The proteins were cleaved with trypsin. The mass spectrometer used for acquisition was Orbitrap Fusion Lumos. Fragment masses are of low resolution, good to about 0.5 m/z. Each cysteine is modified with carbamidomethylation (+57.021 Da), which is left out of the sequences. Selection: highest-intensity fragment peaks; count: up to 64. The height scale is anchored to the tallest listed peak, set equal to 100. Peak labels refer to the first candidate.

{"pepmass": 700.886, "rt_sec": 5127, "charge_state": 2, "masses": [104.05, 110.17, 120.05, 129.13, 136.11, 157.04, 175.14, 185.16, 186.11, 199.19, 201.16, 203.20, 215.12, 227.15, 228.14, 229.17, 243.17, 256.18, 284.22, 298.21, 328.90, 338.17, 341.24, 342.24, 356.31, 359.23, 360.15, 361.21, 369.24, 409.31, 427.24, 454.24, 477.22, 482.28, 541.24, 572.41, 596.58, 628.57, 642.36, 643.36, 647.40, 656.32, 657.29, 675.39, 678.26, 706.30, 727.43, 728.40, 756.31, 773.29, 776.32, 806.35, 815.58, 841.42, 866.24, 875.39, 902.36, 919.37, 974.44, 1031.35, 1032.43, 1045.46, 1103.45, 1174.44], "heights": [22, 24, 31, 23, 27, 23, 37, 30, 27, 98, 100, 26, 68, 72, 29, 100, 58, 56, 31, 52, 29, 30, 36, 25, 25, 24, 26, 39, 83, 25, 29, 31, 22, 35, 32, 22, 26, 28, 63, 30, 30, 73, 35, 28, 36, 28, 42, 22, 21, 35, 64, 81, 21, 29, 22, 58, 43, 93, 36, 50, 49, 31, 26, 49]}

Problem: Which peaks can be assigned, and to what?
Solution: [(175.14, "y1+"), (361.21, "y3+"), (678.26, "y6+"), (806.35, "y7+"), (919.37, "y8+"), (1103.45, "y10+"), (1174.44, "y11+"), (227.15, "b2+"), (298.21, "b3+"), (369.24, "b4+"), (482.28, "b5+"), (157.04, "y1-H2O+"), (199.19, "a2+"), (341.24, "a4+"), (104.05, "Imm-M")]

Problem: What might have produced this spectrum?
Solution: LLAALIQMADGER (0.99)

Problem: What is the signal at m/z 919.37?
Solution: For m/z 919.37, the assignment is y8+: the last 8 residues (IQMADGER), charge 1+.

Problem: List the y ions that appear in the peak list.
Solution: y1, y3, y6, y7, y8, y10 and y11.